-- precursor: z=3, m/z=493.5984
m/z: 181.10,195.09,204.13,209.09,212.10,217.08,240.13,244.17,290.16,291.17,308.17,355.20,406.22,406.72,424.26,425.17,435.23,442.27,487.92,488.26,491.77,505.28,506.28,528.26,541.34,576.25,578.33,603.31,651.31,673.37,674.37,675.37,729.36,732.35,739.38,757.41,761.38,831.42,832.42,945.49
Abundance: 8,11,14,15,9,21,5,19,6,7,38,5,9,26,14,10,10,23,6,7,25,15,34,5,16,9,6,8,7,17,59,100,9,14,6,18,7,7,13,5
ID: not identified
Precursor neutral mass: 1477.773 Da

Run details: The sample comes from Homo sapiens. Six colorectal cancer cell lines were exposed to lipopolysaccharide or left untreated to mimic perioperative bacterial product exposure. Their secretomes were split into soluble and extracellular vesicle fractions and profiled by label-free proteomics. Conditioned medium collected after 18 h ± LPS, concentrated, ultracentrifuged into EV pellet and soluble fraction; SDS-PAGE, lanes cut in 3 slices, in-gel trypsin digestion; nanoLC C18 60 min gradient, Q Exactive top-10 HCD DDA. Experimental condition: health: colorectal cancer. The digestion used trypsin. Instrument used: Q Exactive. Fragmentation used: HCD.